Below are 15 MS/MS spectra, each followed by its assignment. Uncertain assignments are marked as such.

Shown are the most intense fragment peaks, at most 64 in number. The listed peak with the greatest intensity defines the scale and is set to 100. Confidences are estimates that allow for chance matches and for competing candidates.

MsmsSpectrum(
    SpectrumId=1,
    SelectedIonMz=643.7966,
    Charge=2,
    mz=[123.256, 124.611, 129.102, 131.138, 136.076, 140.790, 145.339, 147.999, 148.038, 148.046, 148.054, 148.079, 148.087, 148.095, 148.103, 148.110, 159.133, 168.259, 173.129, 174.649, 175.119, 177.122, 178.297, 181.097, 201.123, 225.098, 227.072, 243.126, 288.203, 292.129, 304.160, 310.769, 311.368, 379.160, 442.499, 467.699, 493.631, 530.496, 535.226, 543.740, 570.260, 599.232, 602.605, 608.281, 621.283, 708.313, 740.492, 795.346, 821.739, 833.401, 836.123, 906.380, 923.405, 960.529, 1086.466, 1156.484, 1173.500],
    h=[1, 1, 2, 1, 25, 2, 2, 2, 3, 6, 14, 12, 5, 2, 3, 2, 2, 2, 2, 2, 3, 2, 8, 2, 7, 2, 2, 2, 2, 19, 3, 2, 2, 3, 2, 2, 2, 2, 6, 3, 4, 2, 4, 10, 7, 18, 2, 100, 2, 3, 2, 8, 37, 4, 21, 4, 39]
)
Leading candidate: ISYQSSSTEER (almost certain)
Peak annotations: 175.119 y1; 304.160 y2; 621.283 y5; 708.313 y6; 795.346 y7; 923.405 y8; 1086.466 y9; 543.740 y9^2+; 1173.500 y10; 201.123 b2; 906.380 y8-NH3; 535.226 y9-NH3^2+; 173.129 a2; 292.129 int YQ; 379.160 int SYQ; 136.076 imm(Y)

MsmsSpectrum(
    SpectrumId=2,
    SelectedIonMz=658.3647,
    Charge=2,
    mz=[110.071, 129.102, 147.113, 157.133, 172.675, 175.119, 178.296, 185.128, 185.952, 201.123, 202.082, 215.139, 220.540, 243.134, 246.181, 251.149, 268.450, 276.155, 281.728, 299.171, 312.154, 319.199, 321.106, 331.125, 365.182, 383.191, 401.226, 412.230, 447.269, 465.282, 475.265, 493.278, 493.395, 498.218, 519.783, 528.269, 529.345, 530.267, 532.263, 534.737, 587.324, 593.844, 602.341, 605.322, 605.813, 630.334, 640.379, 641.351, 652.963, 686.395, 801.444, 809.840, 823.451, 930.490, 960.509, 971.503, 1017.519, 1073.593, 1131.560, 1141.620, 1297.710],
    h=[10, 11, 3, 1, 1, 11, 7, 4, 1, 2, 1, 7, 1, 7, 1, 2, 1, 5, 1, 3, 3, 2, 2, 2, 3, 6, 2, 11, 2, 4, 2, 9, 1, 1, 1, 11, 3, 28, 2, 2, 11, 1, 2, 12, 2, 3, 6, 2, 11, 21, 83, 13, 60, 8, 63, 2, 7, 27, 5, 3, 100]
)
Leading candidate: EILHHVNQAVR (almost certain)
Peak annotations: 175.119 y1; 587.324 y5; 686.395 y6; 823.451 y7; 412.230 y7^2+; 960.509 y8; 1073.593 y9; 593.844 y10^2+; 243.134 b2; 493.278 b4; 630.334 b5; 971.503 b8; 475.265 b4-H2O; 215.139 a2; 465.282 a4; 602.341 a5; 299.171 int QAV; 110.071 imm(H)

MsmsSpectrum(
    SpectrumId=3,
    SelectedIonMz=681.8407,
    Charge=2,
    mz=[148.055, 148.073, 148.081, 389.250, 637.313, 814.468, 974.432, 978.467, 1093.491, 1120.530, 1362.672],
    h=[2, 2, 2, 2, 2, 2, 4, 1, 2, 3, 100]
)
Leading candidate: IRDWGSGSDTLR (highly likely)
Peak annotations: 389.250 y3; 978.467 y9; 1093.491 y10; 974.432 b9; 1362.672 p

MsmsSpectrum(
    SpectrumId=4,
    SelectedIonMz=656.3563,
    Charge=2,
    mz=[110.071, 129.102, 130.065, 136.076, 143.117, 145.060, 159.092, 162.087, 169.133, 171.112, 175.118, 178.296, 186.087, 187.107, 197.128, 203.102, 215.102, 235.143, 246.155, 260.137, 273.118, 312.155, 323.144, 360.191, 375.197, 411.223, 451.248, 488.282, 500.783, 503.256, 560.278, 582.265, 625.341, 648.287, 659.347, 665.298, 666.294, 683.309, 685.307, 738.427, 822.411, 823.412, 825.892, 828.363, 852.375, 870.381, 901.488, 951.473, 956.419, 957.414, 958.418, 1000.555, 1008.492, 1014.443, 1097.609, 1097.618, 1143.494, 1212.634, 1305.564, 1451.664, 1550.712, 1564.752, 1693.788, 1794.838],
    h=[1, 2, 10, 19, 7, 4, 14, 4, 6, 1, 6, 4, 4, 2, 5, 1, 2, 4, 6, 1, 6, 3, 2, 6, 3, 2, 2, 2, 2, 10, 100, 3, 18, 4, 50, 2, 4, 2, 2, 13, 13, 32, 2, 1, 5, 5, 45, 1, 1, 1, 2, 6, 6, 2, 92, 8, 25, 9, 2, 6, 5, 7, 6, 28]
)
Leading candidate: VDPVYIHLAER (almost certain)
Peak annotations: 175.118 y1; 375.197 y3; 488.282 y4; 625.341 y5; 738.427 y6; 901.488 y7; 451.248 y7^2+; 1000.555 y8; 500.783 y8^2+; 1097.609 y9; 1212.634 y10; 215.102 b2; 312.155 b3; 411.223 b4; 187.107 a2; 360.191 int PVY; 110.071 imm(H); 136.076 imm(Y)

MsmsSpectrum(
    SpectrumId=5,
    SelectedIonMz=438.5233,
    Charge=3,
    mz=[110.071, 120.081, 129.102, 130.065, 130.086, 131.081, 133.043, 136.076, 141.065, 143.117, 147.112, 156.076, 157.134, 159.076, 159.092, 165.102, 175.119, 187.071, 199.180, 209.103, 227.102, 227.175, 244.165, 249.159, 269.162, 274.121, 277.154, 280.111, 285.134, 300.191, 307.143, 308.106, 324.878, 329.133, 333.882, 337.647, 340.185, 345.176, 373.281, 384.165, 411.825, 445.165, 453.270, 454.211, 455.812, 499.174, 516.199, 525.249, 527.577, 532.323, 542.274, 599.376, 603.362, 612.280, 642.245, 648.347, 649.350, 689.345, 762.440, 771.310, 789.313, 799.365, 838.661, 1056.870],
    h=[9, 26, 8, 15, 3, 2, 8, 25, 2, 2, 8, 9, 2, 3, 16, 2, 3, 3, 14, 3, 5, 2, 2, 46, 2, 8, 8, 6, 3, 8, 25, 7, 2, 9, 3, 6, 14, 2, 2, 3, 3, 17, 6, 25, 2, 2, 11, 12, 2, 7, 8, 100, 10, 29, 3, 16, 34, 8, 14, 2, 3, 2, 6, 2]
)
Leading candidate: C(+57.02)FHAWSAFC(+57.02)K (almost certain)
Peak annotations: 147.112 y1; 307.143 y2; 454.211 y3; 525.249 y4; 612.280 y5; 308.106 b2; 445.165 b3; 516.199 b4; 789.313 b6; 129.102 y1-H2O; 130.086 y1-NH3; 771.310 b6-H2O; 133.043 a1; 280.111 a2; 110.071 imm(H); 120.081 imm(F); 159.092 imm(W)

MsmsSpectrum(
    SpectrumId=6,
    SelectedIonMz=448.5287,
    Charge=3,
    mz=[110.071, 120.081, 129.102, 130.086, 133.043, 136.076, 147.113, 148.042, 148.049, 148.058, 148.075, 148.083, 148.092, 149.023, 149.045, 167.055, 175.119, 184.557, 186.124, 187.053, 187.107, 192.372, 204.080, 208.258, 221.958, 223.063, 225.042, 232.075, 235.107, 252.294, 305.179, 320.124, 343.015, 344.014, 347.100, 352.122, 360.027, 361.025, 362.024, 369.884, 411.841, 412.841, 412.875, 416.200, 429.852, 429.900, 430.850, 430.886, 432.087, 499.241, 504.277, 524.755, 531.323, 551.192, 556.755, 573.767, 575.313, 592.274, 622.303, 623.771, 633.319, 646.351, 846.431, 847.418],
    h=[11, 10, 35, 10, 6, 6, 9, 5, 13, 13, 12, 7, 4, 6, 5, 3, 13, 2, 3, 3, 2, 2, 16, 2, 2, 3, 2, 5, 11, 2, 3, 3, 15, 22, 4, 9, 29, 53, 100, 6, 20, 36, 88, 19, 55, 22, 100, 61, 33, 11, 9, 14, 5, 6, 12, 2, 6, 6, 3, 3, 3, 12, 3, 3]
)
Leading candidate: C(+57.02)ADFGM(+15.99)AADKNK (highly likely)
Peak annotations: 147.113 y1; 504.277 y4; 575.313 y5; 646.351 y6; 499.241 y9^2+; 556.755 y10^2+; 592.274 y11^2+; 232.075 b2; 347.100 b3; 551.192 b5; 129.102 y1-H2O; 130.086 y1-NH3; 524.755 y10-CH4SO^2+; 133.043 a1; 204.080 a2; 120.081 imm(F)

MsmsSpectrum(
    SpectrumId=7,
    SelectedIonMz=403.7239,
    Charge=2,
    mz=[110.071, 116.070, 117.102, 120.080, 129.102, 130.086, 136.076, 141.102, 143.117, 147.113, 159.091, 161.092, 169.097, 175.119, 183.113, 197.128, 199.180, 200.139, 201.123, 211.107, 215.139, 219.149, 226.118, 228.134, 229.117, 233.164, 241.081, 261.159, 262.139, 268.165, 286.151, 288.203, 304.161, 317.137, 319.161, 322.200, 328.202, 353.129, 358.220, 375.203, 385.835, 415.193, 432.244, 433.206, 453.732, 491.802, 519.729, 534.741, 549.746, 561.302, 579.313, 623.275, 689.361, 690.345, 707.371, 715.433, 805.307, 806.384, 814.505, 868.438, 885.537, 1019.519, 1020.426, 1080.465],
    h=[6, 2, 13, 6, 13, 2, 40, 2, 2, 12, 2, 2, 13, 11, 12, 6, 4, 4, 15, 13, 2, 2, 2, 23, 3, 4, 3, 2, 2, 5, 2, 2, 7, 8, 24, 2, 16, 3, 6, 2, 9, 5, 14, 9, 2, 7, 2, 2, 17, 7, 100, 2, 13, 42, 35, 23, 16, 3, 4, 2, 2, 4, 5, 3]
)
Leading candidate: VQFLGDK (highly likely)
Peak annotations: 147.113 y1; 262.139 y2; 319.161 y3; 432.244 y4; 579.313 y5; 707.371 y6; 228.134 b2; 375.203 b3; 129.102 y1-H2O; 130.086 y1-NH3; 561.302 y5-H2O; 689.361 y6-H2O; 690.345 y6-NH3; 211.107 b2-NH3; 200.139 a2; 233.164 int FL-CO; 261.159 int FL; 433.206 int FLGD; 120.080 imm(F)

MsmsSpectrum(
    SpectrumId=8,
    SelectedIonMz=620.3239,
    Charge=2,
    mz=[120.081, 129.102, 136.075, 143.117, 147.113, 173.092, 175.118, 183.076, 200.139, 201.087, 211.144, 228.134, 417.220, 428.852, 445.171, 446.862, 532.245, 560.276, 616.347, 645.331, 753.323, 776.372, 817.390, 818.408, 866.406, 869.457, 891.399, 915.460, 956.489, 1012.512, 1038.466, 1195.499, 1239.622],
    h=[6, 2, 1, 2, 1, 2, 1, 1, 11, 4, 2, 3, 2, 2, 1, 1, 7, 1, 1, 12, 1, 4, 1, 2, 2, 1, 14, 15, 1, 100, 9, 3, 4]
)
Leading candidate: NIPPSDMPQIK (almost certain)
Peak annotations: 147.113 y1; 616.347 y5; 818.408 y7; 915.460 y8; 1012.512 y9; 228.134 b2; 129.102 y1-H2O; 200.139 a2; 211.144 int IP

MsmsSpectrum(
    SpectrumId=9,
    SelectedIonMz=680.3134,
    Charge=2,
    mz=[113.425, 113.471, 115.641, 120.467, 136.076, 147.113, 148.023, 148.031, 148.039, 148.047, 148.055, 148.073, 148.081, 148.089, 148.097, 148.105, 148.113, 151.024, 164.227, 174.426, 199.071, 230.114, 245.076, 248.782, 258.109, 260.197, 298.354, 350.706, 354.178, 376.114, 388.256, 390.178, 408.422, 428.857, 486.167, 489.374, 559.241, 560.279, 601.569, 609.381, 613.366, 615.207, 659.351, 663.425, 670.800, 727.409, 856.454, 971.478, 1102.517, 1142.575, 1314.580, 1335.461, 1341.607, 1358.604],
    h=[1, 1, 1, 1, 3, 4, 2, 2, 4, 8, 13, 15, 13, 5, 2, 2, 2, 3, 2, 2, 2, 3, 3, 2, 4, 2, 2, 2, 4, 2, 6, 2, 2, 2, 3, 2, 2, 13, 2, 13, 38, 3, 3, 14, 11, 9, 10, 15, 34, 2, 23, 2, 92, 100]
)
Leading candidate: QEMDENPQQLK (almost certain)
Peak annotations: 147.113 y1; 260.197 y2; 388.256 y3; 613.366 y5; 727.409 y6; 856.454 y7; 971.478 y8; 1102.517 y9; 258.109 b2; 486.167 b4-H2O; 615.207 b5-H2O; 230.114 a2; 354.178 int PQQ; 376.114 int EMD

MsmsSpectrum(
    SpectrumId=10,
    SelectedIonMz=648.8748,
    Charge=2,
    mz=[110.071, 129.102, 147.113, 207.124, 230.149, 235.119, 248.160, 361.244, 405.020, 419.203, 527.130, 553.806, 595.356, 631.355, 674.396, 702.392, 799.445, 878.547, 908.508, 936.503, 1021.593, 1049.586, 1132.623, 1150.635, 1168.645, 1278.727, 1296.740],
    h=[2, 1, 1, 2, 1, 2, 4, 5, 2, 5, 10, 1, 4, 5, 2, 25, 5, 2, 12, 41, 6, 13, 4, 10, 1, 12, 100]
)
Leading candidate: RFDVLAPHLTK (almost certain)
Peak annotations: 147.113 y1; 248.160 y2; 361.244 y3; 595.356 y5; 878.547 y8; 419.203 b3; 631.355 b5; 702.392 b6; 799.445 b7; 936.503 b8; 1049.586 b9; 1150.635 b10; 129.102 y1-H2O; 230.149 y2-H2O; 1132.623 b10-H2O; 674.396 a6; 908.508 a8; 1021.593 a9; 1296.740 p; 207.124 int PH-CO; 235.119 int PH; 110.071 imm(H)

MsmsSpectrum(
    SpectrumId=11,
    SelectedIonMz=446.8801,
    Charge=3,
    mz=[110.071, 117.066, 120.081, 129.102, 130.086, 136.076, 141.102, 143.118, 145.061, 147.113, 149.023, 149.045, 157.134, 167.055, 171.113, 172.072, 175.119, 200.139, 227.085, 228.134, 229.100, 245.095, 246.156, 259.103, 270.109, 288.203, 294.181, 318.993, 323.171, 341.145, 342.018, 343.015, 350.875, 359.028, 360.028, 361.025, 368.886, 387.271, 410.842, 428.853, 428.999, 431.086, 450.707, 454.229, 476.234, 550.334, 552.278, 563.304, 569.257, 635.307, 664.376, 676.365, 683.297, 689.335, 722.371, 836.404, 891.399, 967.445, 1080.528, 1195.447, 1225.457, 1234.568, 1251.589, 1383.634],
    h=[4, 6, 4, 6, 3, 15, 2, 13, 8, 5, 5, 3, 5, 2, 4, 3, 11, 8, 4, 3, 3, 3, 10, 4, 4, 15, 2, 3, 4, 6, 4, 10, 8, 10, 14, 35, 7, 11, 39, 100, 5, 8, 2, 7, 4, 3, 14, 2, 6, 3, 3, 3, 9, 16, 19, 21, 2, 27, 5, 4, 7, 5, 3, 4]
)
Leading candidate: SGNIMFHSFGNK (almost certain)
Peak annotations: 147.113 y1; 552.278 y5; 689.335 y6; 836.404 y7; 967.445 y8; 1080.528 y9; 1251.589 y11; 145.061 b2; 259.103 b3; 129.102 y1-H2O; 130.086 y1-NH3; 1234.568 y11-NH3; 117.066 a2; 110.071 imm(H); 120.081 imm(F)

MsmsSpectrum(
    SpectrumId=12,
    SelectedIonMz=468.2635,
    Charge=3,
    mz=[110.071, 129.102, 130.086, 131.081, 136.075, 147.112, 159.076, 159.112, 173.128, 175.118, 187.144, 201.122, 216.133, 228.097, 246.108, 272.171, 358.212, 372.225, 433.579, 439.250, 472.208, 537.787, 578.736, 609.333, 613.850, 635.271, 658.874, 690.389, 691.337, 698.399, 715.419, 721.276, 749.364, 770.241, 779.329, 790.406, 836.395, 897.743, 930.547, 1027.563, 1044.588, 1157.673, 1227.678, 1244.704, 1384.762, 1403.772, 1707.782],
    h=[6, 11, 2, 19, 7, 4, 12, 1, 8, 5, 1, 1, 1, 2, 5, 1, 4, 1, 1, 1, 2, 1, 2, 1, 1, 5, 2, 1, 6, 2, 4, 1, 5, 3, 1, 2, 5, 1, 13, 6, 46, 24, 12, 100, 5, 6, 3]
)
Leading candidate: SASLNSKPSSLRR (almost certain)
Peak annotations: 175.118 y1; 715.419 y6; 358.212 y6^2+; 930.547 y8; 1044.588 y9; 1157.673 y10; 1244.704 y11; 439.250 y12^3+; 159.076 b2; 246.108 b3; 698.399 y6-NH3; 1027.563 y9-NH3; 1227.678 y11-NH3; 613.850 y11-H2O^2+; 228.097 b3-H2O; 131.081 a2; 173.128 int SL-CO; 201.122 int SL; 216.133 int SK

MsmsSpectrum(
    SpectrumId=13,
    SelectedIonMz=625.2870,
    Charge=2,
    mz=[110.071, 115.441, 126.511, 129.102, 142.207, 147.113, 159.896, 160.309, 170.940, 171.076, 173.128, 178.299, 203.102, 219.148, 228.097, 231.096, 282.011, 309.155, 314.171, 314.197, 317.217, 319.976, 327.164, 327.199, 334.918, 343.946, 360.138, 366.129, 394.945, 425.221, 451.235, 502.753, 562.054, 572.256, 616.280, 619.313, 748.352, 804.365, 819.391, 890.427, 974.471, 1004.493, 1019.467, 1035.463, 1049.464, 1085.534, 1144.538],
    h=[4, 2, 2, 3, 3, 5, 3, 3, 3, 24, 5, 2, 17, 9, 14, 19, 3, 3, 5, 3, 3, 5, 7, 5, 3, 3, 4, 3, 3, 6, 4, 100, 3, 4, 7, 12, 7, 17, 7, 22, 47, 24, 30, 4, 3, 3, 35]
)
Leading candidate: TEEAAESQTAGR (highly likely)
Peak annotations: 619.313 y6; 748.352 y7; 819.391 y8; 890.427 y9; 1019.467 y10; 231.096 b2; 360.138 b3; 203.102 a2; 616.280 p-H2O^2+

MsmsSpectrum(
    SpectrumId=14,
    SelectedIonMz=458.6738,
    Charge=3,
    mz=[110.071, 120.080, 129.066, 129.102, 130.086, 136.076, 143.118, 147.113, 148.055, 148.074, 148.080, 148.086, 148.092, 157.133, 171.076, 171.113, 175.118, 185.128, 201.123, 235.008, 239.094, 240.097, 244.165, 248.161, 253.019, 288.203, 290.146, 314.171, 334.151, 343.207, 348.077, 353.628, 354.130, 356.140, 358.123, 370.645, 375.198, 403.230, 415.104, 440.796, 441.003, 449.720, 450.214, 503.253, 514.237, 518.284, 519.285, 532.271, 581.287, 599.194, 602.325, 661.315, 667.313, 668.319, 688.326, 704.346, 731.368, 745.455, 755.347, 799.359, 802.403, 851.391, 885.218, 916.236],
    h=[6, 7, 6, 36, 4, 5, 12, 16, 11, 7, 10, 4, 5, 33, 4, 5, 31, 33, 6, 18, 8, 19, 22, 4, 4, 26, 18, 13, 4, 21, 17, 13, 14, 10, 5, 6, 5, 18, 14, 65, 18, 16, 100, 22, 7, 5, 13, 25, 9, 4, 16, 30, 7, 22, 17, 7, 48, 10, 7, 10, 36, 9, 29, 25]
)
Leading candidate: no reliable match

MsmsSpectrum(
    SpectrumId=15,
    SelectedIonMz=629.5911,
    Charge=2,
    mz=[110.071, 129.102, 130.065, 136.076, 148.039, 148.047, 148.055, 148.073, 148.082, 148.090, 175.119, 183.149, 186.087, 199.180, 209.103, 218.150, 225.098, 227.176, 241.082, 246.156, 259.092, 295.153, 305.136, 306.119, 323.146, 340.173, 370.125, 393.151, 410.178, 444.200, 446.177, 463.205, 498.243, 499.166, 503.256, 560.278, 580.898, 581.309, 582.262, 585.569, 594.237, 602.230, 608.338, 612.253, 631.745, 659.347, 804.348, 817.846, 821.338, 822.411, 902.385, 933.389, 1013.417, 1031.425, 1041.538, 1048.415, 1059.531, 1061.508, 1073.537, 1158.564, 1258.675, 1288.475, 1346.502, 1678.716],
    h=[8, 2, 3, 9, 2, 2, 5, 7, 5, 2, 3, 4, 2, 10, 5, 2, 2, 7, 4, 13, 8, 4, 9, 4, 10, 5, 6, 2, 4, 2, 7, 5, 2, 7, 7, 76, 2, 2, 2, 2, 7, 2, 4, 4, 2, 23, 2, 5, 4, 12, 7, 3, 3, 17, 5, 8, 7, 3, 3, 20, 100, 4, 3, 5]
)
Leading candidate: not identified

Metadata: Organism(s): Homo sapiens. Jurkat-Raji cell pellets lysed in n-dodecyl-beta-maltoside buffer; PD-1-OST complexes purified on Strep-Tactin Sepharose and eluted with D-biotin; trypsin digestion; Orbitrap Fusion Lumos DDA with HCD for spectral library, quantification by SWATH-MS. The protein sample was treated with trypsin for digestion. Spectra from Orbitrap Fusion Lumos. Fragments with a clear isotope pattern were recalculated as singly charged ions.